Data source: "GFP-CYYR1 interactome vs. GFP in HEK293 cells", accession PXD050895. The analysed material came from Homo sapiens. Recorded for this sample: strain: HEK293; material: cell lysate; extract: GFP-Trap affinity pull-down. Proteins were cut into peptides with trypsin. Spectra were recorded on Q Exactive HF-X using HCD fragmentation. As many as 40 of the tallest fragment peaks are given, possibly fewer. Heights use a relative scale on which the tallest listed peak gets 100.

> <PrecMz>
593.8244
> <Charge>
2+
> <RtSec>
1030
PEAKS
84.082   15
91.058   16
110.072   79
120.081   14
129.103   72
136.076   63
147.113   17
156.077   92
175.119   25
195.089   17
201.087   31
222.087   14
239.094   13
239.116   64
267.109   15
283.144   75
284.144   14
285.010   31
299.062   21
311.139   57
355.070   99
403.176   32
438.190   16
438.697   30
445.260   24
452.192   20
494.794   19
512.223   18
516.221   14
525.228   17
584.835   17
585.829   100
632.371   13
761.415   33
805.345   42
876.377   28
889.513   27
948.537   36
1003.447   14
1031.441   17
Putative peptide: THSIESSGKLK 60%
Neutral mass: 1185.634 Da
Annotated peaks: 84.082 [immonium K-NH3], 110.072 [immonium H], 129.103 [y1-H2O], 147.113 [y1], 239.116 [b2], 948.537 [y9]